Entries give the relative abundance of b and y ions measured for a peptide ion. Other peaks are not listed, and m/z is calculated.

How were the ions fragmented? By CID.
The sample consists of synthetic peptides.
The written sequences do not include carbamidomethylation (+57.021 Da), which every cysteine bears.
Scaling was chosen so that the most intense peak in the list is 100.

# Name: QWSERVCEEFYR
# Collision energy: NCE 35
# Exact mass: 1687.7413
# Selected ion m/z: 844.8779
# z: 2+
moz:315.145 | relInt:9 | id:b2
moz:338.182 | relInt:9 | id:y2
moz:402.177 | relInt:9 | id:b3
moz:485.251 | relInt:74 | id:y3
moz:531.220 | relInt:3 | id:b4
moz:579.772 | relInt:100 | id:y8^2
moz:602.756 | relInt:14 | id:b9^2
moz:614.293 | relInt:100 | id:y4
moz:644.293 | relInt:11 | id:y9^2
moz:687.321 | relInt:31 | id:b5
moz:743.336 | relInt:17 | id:y5
moz:757.822 | relInt:9 | id:b11^2
moz:786.389 | relInt:11 | id:b6
moz:903.367 | relInt:51 | id:y6
moz:946.420 | relInt:17 | id:b7
moz:1002.435 | relInt:51 | id:y7
moz:1075.463 | relInt:63 | id:b8
moz:1158.536 | relInt:11 | id:y8
moz:1204.505 | relInt:63 | id:b9
moz:1351.574 | relInt:20 | id:b10
moz:1514.637 | relInt:34 | id:b11
$$$$

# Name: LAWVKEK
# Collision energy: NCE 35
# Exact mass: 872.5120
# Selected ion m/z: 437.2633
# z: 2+
moz:147.113 | relInt:5 | id:y1
moz:185.128 | relInt:24 | id:b2
moz:276.155 | relInt:4 | id:y2
moz:345.203 | relInt:87 | id:y5^2
moz:371.208 | relInt:14 | id:b3
moz:380.721 | relInt:27 | id:y6^2
moz:404.250 | relInt:14 | id:y3
moz:470.276 | relInt:5 | id:b4
moz:503.319 | relInt:33 | id:y4
moz:598.371 | relInt:1 | id:b5
moz:689.398 | relInt:100 | id:y5
moz:727.414 | relInt:13 | id:b6
moz:760.435 | relInt:18 | id:y6
$$$$

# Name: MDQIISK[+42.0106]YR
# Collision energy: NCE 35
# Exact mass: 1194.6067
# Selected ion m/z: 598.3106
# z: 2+
moz:175.119 | relInt:3 | id:y1
moz:247.075 | relInt:5 | id:b2
moz:338.182 | relInt:31 | id:y2
moz:354.706 | relInt:1 | id:y5^2
moz:375.133 | relInt:33 | id:b3
moz:475.277 | relInt:16 | id:y7^2
moz:488.217 | relInt:57 | id:b4
moz:508.288 | relInt:27 | id:y3
moz:532.790 | relInt:4 | id:y8^2
moz:595.320 | relInt:14 | id:y4
moz:688.333 | relInt:12 | id:b6
moz:708.404 | relInt:100 | id:y5
moz:821.488 | relInt:31 | id:y6
moz:858.439 | relInt:16 | id:b7
moz:949.547 | relInt:7 | id:y7
moz:1021.502 | relInt:10 | id:b8
moz:1064.573 | relInt:4 | id:y8
$$$$

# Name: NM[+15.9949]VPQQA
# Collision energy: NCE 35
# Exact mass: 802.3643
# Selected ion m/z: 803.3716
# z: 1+
moz:262.086 | relInt:2 | id:b2
moz:361.154 | relInt:4 | id:b3
moz:443.225 | relInt:100 | id:y4
moz:542.293 | relInt:9 | id:y5
moz:586.265 | relInt:4 | id:b5
moz:689.329 | relInt:2 | id:y6
moz:714.324 | relInt:23 | id:b6
$$$$

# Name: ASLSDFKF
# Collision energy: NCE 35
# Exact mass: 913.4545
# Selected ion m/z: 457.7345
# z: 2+
moz:159.076 | relInt:19 | id:b2
moz:166.086 | relInt:38 | id:y1
moz:272.160 | relInt:10 | id:b3
moz:294.181 | relInt:10 | id:y2
moz:359.193 | relInt:21 | id:b4
moz:375.195 | relInt:15 | id:b7^2
moz:378.700 | relInt:77 | id:y6^2
moz:422.216 | relInt:11 | id:y7^2
moz:441.250 | relInt:33 | id:y3
moz:474.219 | relInt:14 | id:b5
moz:556.277 | relInt:31 | id:y4
moz:621.288 | relInt:19 | id:b6
moz:643.309 | relInt:100 | id:y5
moz:749.383 | relInt:60 | id:b7
moz:756.393 | relInt:71 | id:y6
moz:843.425 | relInt:5 | id:y7
$$$$

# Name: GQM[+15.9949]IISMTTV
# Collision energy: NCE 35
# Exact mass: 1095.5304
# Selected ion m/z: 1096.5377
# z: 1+
moz:333.123 | relInt:3 | id:b3
moz:446.207 | relInt:12 | id:b4
moz:559.291 | relInt:44 | id:b5
moz:646.323 | relInt:36 | id:b6
moz:651.338 | relInt:8 | id:y6
moz:764.422 | relInt:3 | id:y7
moz:777.363 | relInt:76 | id:b7
moz:878.411 | relInt:81 | id:b8
moz:911.458 | relInt:5 | id:y8
moz:979.459 | relInt:100 | id:b9
$$$$

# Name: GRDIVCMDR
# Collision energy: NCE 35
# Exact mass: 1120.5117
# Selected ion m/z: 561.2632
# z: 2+
moz:175.119 | relInt:26 | id:y1
moz:214.130 | relInt:6 | id:b2
moz:290.146 | relInt:3 | id:y2
moz:329.157 | relInt:19 | id:b3
moz:340.646 | relInt:2 | id:y5^2
moz:351.174 | relInt:1 | id:b6^2
moz:397.188 | relInt:6 | id:y6^2
moz:416.694 | relInt:2 | id:b7^2
moz:421.186 | relInt:7 | id:y3
moz:442.241 | relInt:6 | id:b4
moz:454.702 | relInt:2 | id:y7^2
moz:474.207 | relInt:3 | id:b8^2
moz:532.752 | relInt:22 | id:y8^2
moz:541.309 | relInt:25 | id:b5
moz:581.217 | relInt:26 | id:y4
moz:680.285 | relInt:28 | id:y5
moz:701.340 | relInt:11 | id:b6
moz:793.370 | relInt:31 | id:y6
moz:832.380 | relInt:8 | id:b7
moz:908.396 | relInt:34 | id:y7
moz:947.407 | relInt:100 | id:b8
$$$$

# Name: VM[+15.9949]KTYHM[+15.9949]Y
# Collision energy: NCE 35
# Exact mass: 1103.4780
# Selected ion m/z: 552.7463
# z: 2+
moz:182.081 | relInt:11 | id:y1
moz:247.111 | relInt:29 | id:b2
moz:329.117 | relInt:28 | id:y2
moz:375.206 | relInt:12 | id:b3
moz:388.692 | relInt:5 | id:b6^2
moz:429.694 | relInt:27 | id:y6^2
moz:462.209 | relInt:100 | id:b7^2
moz:466.175 | relInt:29 | id:y3
moz:476.254 | relInt:16 | id:b4
moz:503.212 | relInt:52 | id:y7^2
moz:629.239 | relInt:24 | id:y4
moz:639.317 | relInt:18 | id:b5
moz:730.286 | relInt:57 | id:y5
moz:776.376 | relInt:55 | id:b6
moz:858.381 | relInt:84 | id:y6
moz:1005.417 | relInt:2 | id:y7
$$$$

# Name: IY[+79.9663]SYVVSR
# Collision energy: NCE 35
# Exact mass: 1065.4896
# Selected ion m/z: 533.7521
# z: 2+
moz:175.119 | relInt:3 | id:y1
moz:262.151 | relInt:19 | id:y2
moz:357.121 | relInt:55 | id:b2
moz:361.219 | relInt:41 | id:y3
moz:444.153 | relInt:13 | id:b3
moz:460.288 | relInt:27 | id:y4
moz:607.216 | relInt:12 | id:b4
moz:623.351 | relInt:17 | id:y5
moz:706.285 | relInt:12 | id:b5
moz:710.383 | relInt:100 | id:y6
moz:805.353 | relInt:6 | id:b6
moz:953.413 | relInt:24 | id:y7
$$$$

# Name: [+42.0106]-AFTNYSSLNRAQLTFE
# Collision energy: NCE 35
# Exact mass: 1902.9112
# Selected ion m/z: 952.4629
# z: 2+
moz:295.129 | relInt:22 | id:y2
moz:362.171 | relInt:4 | id:b3
moz:396.177 | relInt:36 | id:y3
moz:476.214 | relInt:6 | id:b4
moz:509.261 | relInt:44 | id:y4
moz:546.296 | relInt:1 | id:y9^2
moz:589.812 | relInt:1 | id:y10^2
moz:598.788 | relInt:9 | id:b10^2
moz:633.328 | relInt:2 | id:y11^2
moz:634.307 | relInt:11 | id:b11^2
moz:637.319 | relInt:27 | id:y5
moz:639.277 | relInt:33 | id:b5
moz:698.336 | relInt:43 | id:b12^2
moz:708.356 | relInt:20 | id:y6
moz:726.309 | relInt:15 | id:b6
moz:754.878 | relInt:78 | id:b13^2
moz:771.881 | relInt:4 | id:y13^2
moz:805.402 | relInt:91 | id:b14^2
moz:813.341 | relInt:12 | id:b7
moz:822.405 | relInt:11 | id:y14^2
moz:864.457 | relInt:17 | id:y7
moz:878.936 | relInt:17 | id:b15^2
moz:895.939 | relInt:13 | id:y15^2
moz:926.425 | relInt:6 | id:b8
moz:978.500 | relInt:23 | id:y8
moz:1040.468 | relInt:11 | id:b9
moz:1091.584 | relInt:5 | id:y9
moz:1178.616 | relInt:13 | id:y10
moz:1196.569 | relInt:43 | id:b10
moz:1265.648 | relInt:11 | id:y11
moz:1267.607 | relInt:73 | id:b11
moz:1395.665 | relInt:99 | id:b12
moz:1428.712 | relInt:3 | id:y12
moz:1508.749 | relInt:100 | id:b13
moz:1542.755 | relInt:1 | id:y13
moz:1609.797 | relInt:38 | id:b14
$$$$

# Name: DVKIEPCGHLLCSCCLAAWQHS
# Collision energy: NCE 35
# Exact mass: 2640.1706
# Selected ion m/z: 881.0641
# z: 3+
moz:314.646 | relInt:1 | id:y5^2
moz:341.692 | relInt:4 | id:b6^2
moz:343.198 | relInt:4 | id:b3
moz:371.167 | relInt:7 | id:y3
moz:406.706 | relInt:2 | id:y7^2
moz:421.707 | relInt:6 | id:b7^2
moz:450.218 | relInt:2 | id:b8^2
moz:456.282 | relInt:12 | id:b4
moz:486.721 | relInt:4 | id:y8^2
moz:518.748 | relInt:6 | id:b9^2
moz:557.247 | relInt:15 | id:y4
moz:566.737 | relInt:5 | id:y9^2
moz:575.290 | relInt:10 | id:b10^2
moz:585.324 | relInt:13 | id:b5
moz:610.253 | relInt:6 | id:y10^2
moz:628.284 | relInt:19 | id:y5
moz:631.832 | relInt:10 | id:b11^2
moz:682.377 | relInt:7 | id:b6
moz:690.268 | relInt:10 | id:y11^2
moz:699.321 | relInt:19 | id:y6
moz:711.847 | relInt:10 | id:b12^2
moz:746.810 | relInt:15 | id:y12^2
moz:755.363 | relInt:7 | id:b13^2
moz:803.352 | relInt:19 | id:y13^2
moz:812.405 | relInt:24 | id:y7
moz:835.378 | relInt:17 | id:b14^2
moz:871.882 | relInt:69 | id:y14^2
moz:899.429 | relInt:5 | id:b8
moz:900.392 | relInt:11 | id:y15^2
moz:915.394 | relInt:6 | id:b15^2
moz:971.936 | relInt:15 | id:b16^2
moz:972.436 | relInt:17 | id:y8
moz:980.408 | relInt:7 | id:y16^2
moz:1007.454 | relInt:27 | id:b17^2
moz:1028.934 | relInt:100 | id:y17^2
moz:1036.488 | relInt:12 | id:b9
moz:1042.973 | relInt:19 | id:b18^2
moz:1093.455 | relInt:30 | id:y18^2
moz:1132.466 | relInt:11 | id:y9
moz:1136.013 | relInt:11 | id:b19^2
moz:1149.572 | relInt:30 | id:b10
moz:1200.042 | relInt:21 | id:b20^2
moz:1214.045 | relInt:7 | id:y20^2
moz:1219.498 | relInt:13 | id:y10
moz:1262.656 | relInt:15 | id:b11
moz:1263.579 | relInt:10 | id:y21^2
moz:1268.571 | relInt:2 | id:b21^2
moz:1379.529 | relInt:13 | id:y11
moz:1422.687 | relInt:1 | id:b12
moz:1492.613 | relInt:8 | id:y12
moz:1509.719 | relInt:2 | id:b13
moz:1605.697 | relInt:2 | id:y13
$$$$

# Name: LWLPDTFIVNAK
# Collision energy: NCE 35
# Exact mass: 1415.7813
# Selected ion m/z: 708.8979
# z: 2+
moz:300.171 | relInt:35 | id:b2
moz:332.193 | relInt:2 | id:y3
moz:413.255 | relInt:21 | id:b3
moz:431.261 | relInt:2 | id:y4
moz:502.774 | relInt:2 | id:y9^2
moz:544.345 | relInt:2 | id:y5
moz:559.316 | relInt:24 | id:y10^2
moz:652.356 | relInt:2 | id:y11^2
moz:691.414 | relInt:4 | id:y6
moz:792.461 | relInt:1 | id:y7
moz:873.451 | relInt:2 | id:b7
moz:986.535 | relInt:3 | id:b8
moz:1004.541 | relInt:100 | id:y9
moz:1085.603 | relInt:3 | id:b9
moz:1117.625 | relInt:28 | id:y10
moz:1199.646 | relInt:1 | id:b10
$$$$

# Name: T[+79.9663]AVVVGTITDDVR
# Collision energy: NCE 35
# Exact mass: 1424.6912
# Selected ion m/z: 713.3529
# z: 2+
moz:253.058 | relInt:2 | id:b2
moz:274.187 | relInt:6 | id:y2
moz:352.127 | relInt:63 | id:b3
moz:359.690 | relInt:2 | id:y6^2
moz:389.214 | relInt:4 | id:y3
moz:410.214 | relInt:5 | id:y7^2
moz:438.725 | relInt:2 | id:y8^2
moz:451.195 | relInt:20 | id:b4
moz:488.259 | relInt:1 | id:y9^2
moz:504.241 | relInt:16 | id:y4
moz:537.793 | relInt:8 | id:y10^2
moz:550.264 | relInt:38 | id:b5
moz:587.327 | relInt:9 | id:y11^2
moz:605.289 | relInt:37 | id:y5
moz:607.285 | relInt:5 | id:b6
moz:622.846 | relInt:2 | id:y12^2
moz:718.373 | relInt:4 | id:y6
moz:819.421 | relInt:15 | id:y7
moz:821.417 | relInt:6 | id:b8
moz:876.442 | relInt:100 | id:y8
moz:922.465 | relInt:3 | id:b9
moz:975.511 | relInt:46 | id:y9
moz:1037.491 | relInt:2 | id:b10
moz:1074.579 | relInt:85 | id:y10
moz:1152.518 | relInt:3 | id:b11
moz:1173.647 | relInt:1 | id:y11
moz:1251.587 | relInt:3 | id:b12
$$$$